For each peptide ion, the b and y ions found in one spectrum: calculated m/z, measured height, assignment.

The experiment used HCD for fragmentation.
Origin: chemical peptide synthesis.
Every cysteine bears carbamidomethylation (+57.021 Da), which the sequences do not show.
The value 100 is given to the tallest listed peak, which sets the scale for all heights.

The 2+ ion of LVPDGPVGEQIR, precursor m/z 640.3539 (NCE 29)
MZ: 175.12 y: 6 ion: y1
MZ: 213.16 y: 6 ion: b2
MZ: 288.20 y: 1 ion: y2
MZ: 399.73 y: 1 ion: y7++
MZ: 416.26 y: 1 ion: y3
MZ: 428.24 y: 4 ion: y8++
MZ: 534.28 y: 100 ion: y10++
MZ: 545.30 y: 2 ion: y4
MZ: 583.81 y: 2 ion: y11++
MZ: 602.33 y: 8 ion: y5
MZ: 701.39 y: 1 ion: y6
MZ: 798.45 y: 5 ion: y7
MZ: 855.47 y: 10 ion: y8
MZ: 864.45 y: 3 ion: b9
MZ: 1067.55 y: 11 ion: y10

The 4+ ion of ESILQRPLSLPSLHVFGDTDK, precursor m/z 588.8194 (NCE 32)
MZ: 147.11 y: 27 ion: y1
MZ: 217.08 y: 17 ion: b2
MZ: 262.14 y: 9 ion: y2
MZ: 363.19 y: 30 ion: y3
MZ: 405.87 y: 12 ion: y11+++
MZ: 459.72 y: 42 ion: y8++
MZ: 478.21 y: 3 ion: y4
MZ: 516.26 y: 6 ion: y9++
MZ: 535.24 y: 19 ion: y5
MZ: 559.78 y: 9 ion: y10++
MZ: 594.66 y: 60 ion: y16+++
MZ: 608.30 y: 96 ion: y11++
MZ: 637.34 y: 100 ion: y17+++
MZ: 675.04 y: 95 ion: y18+++
MZ: 682.30 y: 69 ion: y6
MZ: 708.36 y: 12 ion: y13++
MZ: 712.73 y: 25 ion: y19+++
MZ: 741.74 y: 12 ion: y20+++
MZ: 781.37 y: 57 ion: y7
MZ: 813.43 y: 12 ion: y15++
MZ: 918.43 y: 31 ion: y8
MZ: 1031.52 y: 3 ion: y9
MZ: 1118.55 y: 10 ion: y10
MZ: 1215.60 y: 20 ion: y11

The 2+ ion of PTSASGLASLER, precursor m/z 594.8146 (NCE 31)
MZ: 175.12 y: 20 ion: y1
MZ: 199.11 y: 69 ion: b2
MZ: 286.14 y: 14 ion: b3
MZ: 304.16 y: 2 ion: y2
MZ: 357.18 y: 14 ion: b4
MZ: 417.25 y: 3 ion: y3
MZ: 444.21 y: 10 ion: b5
MZ: 504.28 y: 17 ion: y4
MZ: 546.29 y: 6 ion: y11++
MZ: 575.31 y: 32 ion: y5
MZ: 614.31 y: 6 ion: b7
MZ: 688.40 y: 10 ion: y6
MZ: 745.42 y: 45 ion: y7
MZ: 832.45 y: 60 ion: y8
MZ: 903.49 y: 28 ion: y9
MZ: 990.52 y: 100 ion: y10
MZ: 1091.57 y: 45 ion: y11

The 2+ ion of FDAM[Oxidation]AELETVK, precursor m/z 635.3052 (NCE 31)
MZ: 147.11 y: 18 ion: y1
MZ: 246.18 y: 9 ion: y2
MZ: 263.10 y: 71 ion: b2
MZ: 334.14 y: 35 ion: b3
MZ: 347.23 y: 21 ion: y3
MZ: 468.74 y: 14 ion: y8++
MZ: 476.27 y: 15 ion: y4
MZ: 481.18 y: 10 ion: b4
MZ: 504.26 y: 9 ion: y9++
MZ: 552.21 y: 2 ion: b5
MZ: 561.77 y: 1 ion: y10++
MZ: 589.36 y: 26 ion: y5
MZ: 681.25 y: 3 ion: b6
MZ: 718.40 y: 34 ion: y6
MZ: 789.44 y: 100 ion: y7
MZ: 794.34 y: 2 ion: b7
MZ: 923.38 y: 1 ion: b8
MZ: 936.47 y: 25 ion: y8
MZ: 1007.51 y: 25 ion: y9
MZ: 1122.53 y: 17 ion: y10

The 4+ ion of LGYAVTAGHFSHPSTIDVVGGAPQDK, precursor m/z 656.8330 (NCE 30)
MZ: 147.11 y: 6 ion: y1
MZ: 171.11 y: 8 ion: b2
MZ: 244.13 y: 7 ion: y4++
MZ: 262.14 y: 4 ion: y2
MZ: 279.65 y: 2 ion: y5++
MZ: 334.18 y: 7 ion: b3
MZ: 336.67 y: 3 ion: y7++
MZ: 386.20 y: 7 ion: y8++
MZ: 390.20 y: 2 ion: y3
MZ: 405.21 y: 5 ion: b4
MZ: 487.25 y: 47 ion: y4
MZ: 493.25 y: 2 ion: y10++
MZ: 504.28 y: 5 ion: b5
MZ: 509.26 y: 7 ion: b10++
MZ: 558.29 y: 6 ion: y5
MZ: 585.62 y: 5 ion: b17+++
MZ: 585.63 y: 5 ion: y17+++
MZ: 605.33 y: 2 ion: b6
MZ: 615.31 y: 17 ion: y6
MZ: 631.31 y: 2 ion: y18+++
MZ: 651.67 y: 2 ion: b19+++
MZ: 672.33 y: 100 ion: y7
MZ: 692.36 y: 3 ion: y14++
MZ: 707.68 y: 2 ion: y21+++
MZ: 713.35 y: 2 ion: b14++
MZ: 713.36 y: 2 ion: b22+++
MZ: 733.39 y: 7 ion: b8
MZ: 760.89 y: 3 ion: y15++
MZ: 763.87 y: 4 ion: b15++
MZ: 764.39 y: 5 ion: y23+++
MZ: 771.40 y: 19 ion: y8
MZ: 804.40 y: 12 ion: y16++
MZ: 820.41 y: 4 ion: b16++
MZ: 870.45 y: 5 ion: b9
MZ: 870.47 y: 5 ion: y9
MZ: 877.93 y: 73 ion: b17++
MZ: 877.94 y: 73 ion: y17++
MZ: 927.46 y: 32 ion: b18++
MZ: 985.49 y: 3 ion: y10
MZ: 1241.61 y: 5 ion: b12

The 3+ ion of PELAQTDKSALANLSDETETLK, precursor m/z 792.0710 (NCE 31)
MZ: 147.11 y: 24 ion: y1
MZ: 227.10 y: 58 ion: b2
MZ: 340.19 y: 34 ion: b3
MZ: 361.24 y: 11 ion: y3
MZ: 411.22 y: 20 ion: b4
MZ: 521.26 y: 10 ion: b10++
MZ: 539.28 y: 17 ion: b5
MZ: 577.81 y: 16 ion: b11++
MZ: 591.33 y: 12 ion: y5
MZ: 640.33 y: 10 ion: b6
MZ: 670.35 y: 12 ion: b13++
MZ: 720.38 y: 20 ion: y6
MZ: 755.36 y: 17 ion: b7
MZ: 770.40 y: 23 ion: b15++
MZ: 835.40 y: 26 ion: y7
MZ: 922.44 y: 100 ion: y8
MZ: 1018.01 y: 20 ion: y19++
MZ: 1035.52 y: 26 ion: y9
MZ: 1041.52 y: 19 ion: b10
MZ: 1074.56 y: 23 ion: y20++
MZ: 1149.56 y: 45 ion: y10
MZ: 1220.60 y: 33 ion: y11
MZ: 1333.68 y: 12 ion: y12

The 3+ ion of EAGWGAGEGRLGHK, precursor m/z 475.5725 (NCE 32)
MZ: 147.11 y: 19 ion: y1
MZ: 201.09 y: 5 ion: b2
MZ: 258.11 y: 2 ion: b3
MZ: 284.17 y: 4 ion: y2
MZ: 334.20 y: 4 ion: y6++
MZ: 341.19 y: 1 ion: y3
MZ: 398.72 y: 2 ion: y7++
MZ: 427.24 y: 18 ion: y8++
MZ: 462.75 y: 15 ion: y9++
MZ: 491.26 y: 100 ion: y10++
MZ: 584.30 y: 12 ion: y11++
MZ: 612.82 y: 20 ion: y12++
MZ: 648.33 y: 4 ion: y13++
MZ: 667.40 y: 4 ion: y6
MZ: 853.46 y: 9 ion: y8
MZ: 981.52 y: 6 ion: y10

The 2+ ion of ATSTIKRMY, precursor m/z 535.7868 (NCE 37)
MZ: 173.09 y: 25 ion: b2
MZ: 182.08 y: 11 ion: y1
MZ: 313.12 y: 3 ion: y2
MZ: 355.70 y: 9 ion: y5++
MZ: 361.17 y: 1 ion: b4
MZ: 379.73 y: 2 ion: b7++
MZ: 406.23 y: 16 ion: y6++
MZ: 445.25 y: 2 ion: b8++
MZ: 449.74 y: 26 ion: y7++
MZ: 469.22 y: 25 ion: y3
MZ: 500.27 y: 18 ion: y8++
MZ: 597.32 y: 81 ion: y4
MZ: 710.40 y: 56 ion: y5
MZ: 811.45 y: 50 ion: y6
MZ: 898.48 y: 100 ion: y7
MZ: 999.53 y: 8 ion: y8

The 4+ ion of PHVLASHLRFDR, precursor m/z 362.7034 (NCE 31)
MZ: 175.12 y: 67 ion: y1
MZ: 235.12 y: 100 ion: b2
MZ: 281.82 y: 15 ion: y6+++
MZ: 310.83 y: 10 ion: y7+++
MZ: 334.19 y: 22 ion: b3
MZ: 353.70 y: 42 ion: y5++
MZ: 422.23 y: 30 ion: y6++
MZ: 437.21 y: 13 ion: y3
MZ: 447.27 y: 9 ion: b4
MZ: 450.92 y: 36 ion: y11+++
MZ: 465.75 y: 48 ion: y7++
MZ: 501.27 y: 79 ion: y8++
MZ: 557.81 y: 100 ion: y9++
MZ: 607.34 y: 44 ion: y10++

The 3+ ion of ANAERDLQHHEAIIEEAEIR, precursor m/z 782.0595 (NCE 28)
MZ: 175.12 y: 25 ion: y1
MZ: 288.20 y: 46 ion: y2
MZ: 488.28 y: 14 ion: y4
MZ: 586.78 y: 68 ion: b10++
MZ: 617.33 y: 11 ion: y5
MZ: 651.30 y: 100 ion: b11++
MZ: 655.34 y: 72 ion: y11++
MZ: 657.30 y: 13 ion: b6
MZ: 686.82 y: 93 ion: b12++
MZ: 723.87 y: 23 ion: y12++
MZ: 743.36 y: 86 ion: b13++
MZ: 746.37 y: 48 ion: y6
MZ: 770.38 y: 29 ion: b7
MZ: 799.91 y: 21 ion: b14++
MZ: 844.44 y: 19 ion: y14++
MZ: 859.45 y: 54 ion: y7
MZ: 898.44 y: 29 ion: b8
MZ: 972.54 y: 35 ion: y8
MZ: 1028.99 y: 30 ion: b18++
MZ: 1035.50 y: 85 ion: b9
MZ: 1043.57 y: 54 ion: y9
MZ: 1172.62 y: 54 ion: y10

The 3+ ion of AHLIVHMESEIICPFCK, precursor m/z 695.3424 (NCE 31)
MZ: 147.11 y: 28 ion: y1
MZ: 209.10 y: 100 ion: b2
MZ: 307.14 y: 29 ion: y2
MZ: 322.19 y: 26 ion: b3
MZ: 336.20 y: 35 ion: b6++
MZ: 435.27 y: 6 ion: b4
MZ: 466.24 y: 23 ion: b8++
MZ: 509.76 y: 10 ion: b9++
MZ: 534.34 y: 20 ion: b5
MZ: 551.26 y: 94 ion: y4
MZ: 574.28 y: 55 ion: b10++
MZ: 630.82 y: 22 ion: b11++
MZ: 671.40 y: 20 ion: b6
MZ: 687.37 y: 6 ion: b12++
MZ: 711.30 y: 52 ion: y5
MZ: 767.38 y: 4 ion: b13++
MZ: 775.84 y: 26 ion: y12++
MZ: 824.38 y: 48 ion: y6
MZ: 825.38 y: 26 ion: y13++
MZ: 937.46 y: 21 ion: y7
MZ: 938.46 y: 39 ion: y15++
MZ: 1066.51 y: 12 ion: y8
MZ: 1147.56 y: 14 ion: b10
MZ: 1153.54 y: 26 ion: y9
MZ: 1260.64 y: 7 ion: b11
MZ: 1282.58 y: 19 ion: y10
MZ: 1413.62 y: 12 ion: y11